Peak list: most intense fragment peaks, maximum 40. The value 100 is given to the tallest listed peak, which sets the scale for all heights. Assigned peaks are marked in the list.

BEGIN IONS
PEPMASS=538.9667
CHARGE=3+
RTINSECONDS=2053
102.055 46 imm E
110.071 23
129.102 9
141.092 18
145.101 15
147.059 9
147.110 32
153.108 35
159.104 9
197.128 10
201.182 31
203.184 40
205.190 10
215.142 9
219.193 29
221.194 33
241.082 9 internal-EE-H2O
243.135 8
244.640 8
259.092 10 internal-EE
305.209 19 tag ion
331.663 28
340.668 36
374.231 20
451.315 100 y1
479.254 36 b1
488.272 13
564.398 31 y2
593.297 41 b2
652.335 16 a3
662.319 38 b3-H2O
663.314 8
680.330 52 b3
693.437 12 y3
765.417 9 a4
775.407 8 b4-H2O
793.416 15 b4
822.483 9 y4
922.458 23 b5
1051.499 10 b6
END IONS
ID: [iTRAQ8plex]-C[Propionamide]NSLEEIK[iTRAQ8plex] - 90%
Elemental formula: C55[13C]14H119N17[15N]2O22S; Calculated mass: 1613.8908 Da; Matched intensity: 53%; Bonds covered: 7 of 7; Neutral mass: 1613.878 Da

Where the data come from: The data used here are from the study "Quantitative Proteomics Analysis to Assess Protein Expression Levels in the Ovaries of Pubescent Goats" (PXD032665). Species of origin: Capra hircus. Sample details: strain: Anhui white goat; material: ovary; itraq mix: prepubertal and pubertal ovaries. Protease: trypsin. MS used: Q Exactive HF.